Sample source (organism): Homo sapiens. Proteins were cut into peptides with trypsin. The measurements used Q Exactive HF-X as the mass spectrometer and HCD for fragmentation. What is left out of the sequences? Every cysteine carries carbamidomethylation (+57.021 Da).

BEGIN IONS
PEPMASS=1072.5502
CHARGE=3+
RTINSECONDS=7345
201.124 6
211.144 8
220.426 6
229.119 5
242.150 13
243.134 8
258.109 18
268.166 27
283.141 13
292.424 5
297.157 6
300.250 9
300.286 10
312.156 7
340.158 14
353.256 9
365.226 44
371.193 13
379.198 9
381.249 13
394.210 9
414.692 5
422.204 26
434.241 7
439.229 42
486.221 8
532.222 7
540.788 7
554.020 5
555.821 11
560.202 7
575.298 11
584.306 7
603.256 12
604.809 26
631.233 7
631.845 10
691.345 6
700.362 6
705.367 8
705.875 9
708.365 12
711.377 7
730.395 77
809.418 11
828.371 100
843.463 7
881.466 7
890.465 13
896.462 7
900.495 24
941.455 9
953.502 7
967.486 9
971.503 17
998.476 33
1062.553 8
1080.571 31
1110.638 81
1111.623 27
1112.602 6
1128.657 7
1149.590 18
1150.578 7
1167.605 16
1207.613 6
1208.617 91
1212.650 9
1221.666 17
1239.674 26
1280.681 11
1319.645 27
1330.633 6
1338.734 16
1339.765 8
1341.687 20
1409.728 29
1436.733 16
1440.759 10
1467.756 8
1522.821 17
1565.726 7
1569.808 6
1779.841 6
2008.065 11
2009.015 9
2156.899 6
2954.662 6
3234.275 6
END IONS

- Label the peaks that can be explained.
  y_2 268.166, y_3 365.226, y_4 532.222, y_5 603.256, y_7 828.371, y_7++ 414.692, y_8 941.455, y_9 998.476, y_11 1208.617, y_11++ 604.809, y_13 1436.733, b_4 340.158, b_5 439.229, b_8 708.365, b_9 809.418, b_10 896.462, b_11 967.486, b_12 1080.571, b_13 1167.605, b_14 1280.681, b_15 1409.728, b_16 1522.821, y_4-H3PO4 434.241, y_7-H3PO4 730.395, y_8-H3PO4 843.463, y_9-H3PO4 900.495, y_11-H3PO4 1110.638, y_11-H3PO4++ 555.821, y_12-H3PO4 1239.674, y_12-H2O 1319.645, y_13-H3PO4 1338.734, y_21-H3PO4++ 1111.623, b_5-NH3 422.204, b_8-NH3 691.345, b_12-H2O 1062.553, b_13-H2O 1149.590, b_13-NH3 1150.578, LS internal 201.124, PL internal 211.144, EV internal 229.119, LQ internal 242.150, LE internal 243.134, QE internal 258.109, PGQ internal 283.141, PQA internal 297.157, ELQ internal 371.193, PLGL internal 381.249, QEVE internal 486.221

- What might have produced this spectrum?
  GPGQVPTATSALSLELQEVEPLGLPQAS[+79.9663]PSR[+6.0201] 98%